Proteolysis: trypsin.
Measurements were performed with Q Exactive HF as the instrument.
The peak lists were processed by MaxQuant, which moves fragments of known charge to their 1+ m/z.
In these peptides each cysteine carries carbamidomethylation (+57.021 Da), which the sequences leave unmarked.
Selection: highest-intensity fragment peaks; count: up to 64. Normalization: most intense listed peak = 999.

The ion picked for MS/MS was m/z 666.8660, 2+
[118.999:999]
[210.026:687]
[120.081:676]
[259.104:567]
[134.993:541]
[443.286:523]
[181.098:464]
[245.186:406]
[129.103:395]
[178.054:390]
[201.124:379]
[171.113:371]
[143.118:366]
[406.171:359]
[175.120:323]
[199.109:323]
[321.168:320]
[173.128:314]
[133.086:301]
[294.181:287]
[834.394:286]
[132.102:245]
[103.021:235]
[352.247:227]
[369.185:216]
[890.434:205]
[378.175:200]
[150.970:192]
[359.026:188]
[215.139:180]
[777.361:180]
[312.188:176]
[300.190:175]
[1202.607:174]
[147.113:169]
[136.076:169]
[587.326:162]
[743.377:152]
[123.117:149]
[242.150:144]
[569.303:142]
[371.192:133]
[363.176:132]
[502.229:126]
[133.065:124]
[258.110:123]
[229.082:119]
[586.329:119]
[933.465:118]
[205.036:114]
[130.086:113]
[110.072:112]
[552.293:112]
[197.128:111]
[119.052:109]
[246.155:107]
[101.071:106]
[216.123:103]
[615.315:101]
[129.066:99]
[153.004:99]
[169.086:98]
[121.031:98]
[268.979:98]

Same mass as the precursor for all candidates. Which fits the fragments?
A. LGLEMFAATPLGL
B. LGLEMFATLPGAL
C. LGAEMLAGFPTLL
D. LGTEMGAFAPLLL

Option C, LGAEMLAGFPTLL. b and y ions that find a matching peak: 2 for A, 2 for B, 10 for C and 3 for D.

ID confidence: high
Fragment matches: y1 (132.102), y2 (245.186), y4 (443.286), b2 (171.113), b3 (242.150), b4 (371.192), b5 (502.229), b6 (615.315), b8 (743.377), b9 (890.434), a2 (143.118), int. GAE (258.110), imm F (120.081)